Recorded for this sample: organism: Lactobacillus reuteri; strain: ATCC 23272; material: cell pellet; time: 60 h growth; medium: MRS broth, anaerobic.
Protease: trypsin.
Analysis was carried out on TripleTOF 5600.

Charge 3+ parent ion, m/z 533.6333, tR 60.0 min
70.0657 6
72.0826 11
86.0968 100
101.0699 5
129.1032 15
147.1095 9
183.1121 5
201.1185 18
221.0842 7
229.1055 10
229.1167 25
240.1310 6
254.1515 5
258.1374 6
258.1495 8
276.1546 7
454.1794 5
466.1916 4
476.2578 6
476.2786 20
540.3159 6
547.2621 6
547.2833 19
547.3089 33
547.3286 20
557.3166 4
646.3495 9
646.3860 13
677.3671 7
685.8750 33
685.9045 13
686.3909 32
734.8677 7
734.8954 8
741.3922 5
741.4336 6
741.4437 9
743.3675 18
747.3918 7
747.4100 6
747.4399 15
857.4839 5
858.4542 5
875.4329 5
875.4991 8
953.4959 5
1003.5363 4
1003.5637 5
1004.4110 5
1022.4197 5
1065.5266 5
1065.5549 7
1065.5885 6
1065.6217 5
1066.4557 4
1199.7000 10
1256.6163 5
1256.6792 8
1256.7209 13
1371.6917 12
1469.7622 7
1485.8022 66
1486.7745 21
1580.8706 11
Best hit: IDNGPVKQTVASLEK
Confidence: confident
Mods: none
Calculated mass: 1597.8675 Da
Intensity explained: 57%
Cleavages seen: 12 of 14
Source protein: Iron-containing alcohol dehydrogenase (Lreu_0030, A5VHI2)
Organism: Limosilactobacillus reuteri
Precursor neutral mass: 1597.878 Da
Residues whose order the peaks leave open: P5-V6, S12-L13
Peaks accounted for: P immonium at 70.0657, V immonium at 72.0826, L/I immonium at 86.0968, Q immonium at 101.0699, y1-18 at 129.1032, y1 at 147.1095, a2 at 201.1185, b2 at 229.1167, GPV internal at 254.1515, y2-18 at 258.1495, y2 at 276.1546, y4 at 476.2786, y5 at 547.3089, y6 at 646.3860, y13-17^2 at 677.3671, y13^2 at 685.8750, y14-17^2 at 734.8954, y7 at 747.4100, y8-18 at 857.4839, y8-17 at 858.4542, y8 at 875.4991, b9 at 953.4959, y9 at 1003.5637, y11 at 1199.7000, y12 at 1256.7209, y14 at 1485.8022